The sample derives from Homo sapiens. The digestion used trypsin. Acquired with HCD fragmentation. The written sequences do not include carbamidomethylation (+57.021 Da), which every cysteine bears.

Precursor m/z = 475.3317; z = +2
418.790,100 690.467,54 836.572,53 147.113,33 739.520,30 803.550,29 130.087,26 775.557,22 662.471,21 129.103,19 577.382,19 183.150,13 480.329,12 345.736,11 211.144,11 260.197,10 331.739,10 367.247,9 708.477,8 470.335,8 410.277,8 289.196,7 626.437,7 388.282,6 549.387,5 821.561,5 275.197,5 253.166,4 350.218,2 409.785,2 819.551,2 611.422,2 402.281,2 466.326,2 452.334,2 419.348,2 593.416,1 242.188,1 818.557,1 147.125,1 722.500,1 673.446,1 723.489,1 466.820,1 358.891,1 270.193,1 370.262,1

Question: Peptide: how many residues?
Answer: Its length is 8 residues.

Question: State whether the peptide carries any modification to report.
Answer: No, nothing to report.

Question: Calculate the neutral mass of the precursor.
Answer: The calculation (m/z − 1.00728) × 2 returns 948.649 Da.

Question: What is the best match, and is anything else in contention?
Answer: LPLRPLIK
Match confidence: near certain

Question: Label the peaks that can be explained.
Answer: 147.113 y1, 260.197 y2, 470.335 y4, 626.437 y5, 739.520 y6, 370.262 y6^2, 836.572 y7, 418.790 y7^2, 211.144 b2, 480.329 b4, 577.382 b5, 289.196 b5^2, 690.467 b6, 345.736 b6^2, 803.550 b7, 402.281 b7^2, 129.103 y1-H2O, 130.087 y1-NH3, 242.188 y2-H2O, 722.500 y6-NH3, 819.551 y7-NH3, 410.277 y7-NH3^2, 673.446 b6-NH3, 183.150 a2, 452.334 a4, 549.387 a5, 662.471 a6, 775.557 a7, 466.326 precursor-H2O^2, 466.820 precursor-NH3^2, 270.193 int LR, 367.247 int PLR

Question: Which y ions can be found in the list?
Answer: y1, y2, y4, y5, y6 and y7.

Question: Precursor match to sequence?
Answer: Since the calculated m/z is 475.3315, the error works out to +0.4 ppm.